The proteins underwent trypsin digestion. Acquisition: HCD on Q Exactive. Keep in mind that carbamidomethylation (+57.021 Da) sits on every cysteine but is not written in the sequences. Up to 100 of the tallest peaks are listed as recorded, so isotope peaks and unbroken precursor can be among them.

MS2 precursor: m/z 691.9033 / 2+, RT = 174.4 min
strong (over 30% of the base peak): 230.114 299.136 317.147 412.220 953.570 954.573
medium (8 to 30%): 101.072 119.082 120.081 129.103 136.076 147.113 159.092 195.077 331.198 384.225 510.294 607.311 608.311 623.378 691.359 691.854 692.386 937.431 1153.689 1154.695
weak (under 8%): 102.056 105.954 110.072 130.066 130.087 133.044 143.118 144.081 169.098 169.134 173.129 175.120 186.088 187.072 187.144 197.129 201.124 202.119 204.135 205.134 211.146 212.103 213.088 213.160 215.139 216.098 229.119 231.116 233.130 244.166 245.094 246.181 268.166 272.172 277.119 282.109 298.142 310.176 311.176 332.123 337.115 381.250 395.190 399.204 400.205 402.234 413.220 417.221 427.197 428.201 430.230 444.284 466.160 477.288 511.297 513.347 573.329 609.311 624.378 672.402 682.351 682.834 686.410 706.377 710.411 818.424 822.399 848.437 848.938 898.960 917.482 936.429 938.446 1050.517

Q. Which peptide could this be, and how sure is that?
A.
* TQSIPAVLEIPSK, confident

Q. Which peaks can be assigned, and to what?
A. imm. Q (101.07), imm. E (102.06), y1-H2O (129.10), y1-NH3 (130.09), y1 (147.11), internal-PA (169.10), internal-SI-CO (173.13), internal-SI (201.12), a2 (202.12), internal-IP (211.15), b2-H2O (212.10), b2-NH3 (213.09), internal-VL (213.16), internal-QS (216.10), b2 (230.11), b2 isotope (231.12), internal-PAV (268.17), b3-H2O (299.14), b3 (317.15), y3 (331.20), internal-IPAV (381.25), a4 (402.23), b4-H2O (412.22), b4-H2O isotope (413.22), b4 (430.23), y4 (444.28), y9^2+ (477.29), internal-PAVLE (510.29), internal-PAVLE isotope (511.30), y5 (573.33), internal-PAVLEI (623.38), internal-PAVLEI isotope (624.38), y6 (686.41), y9 (953.57), y9 isotope (954.57), y11 (1153.69), y11 isotope (1154.70)

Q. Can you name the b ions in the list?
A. b2, b3 and b4.

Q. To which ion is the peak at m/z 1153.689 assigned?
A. The peak at m/z 1153.689 belongs to y11, i.e. the last 11 residues (SIPAVLEIPSK), charge 1+.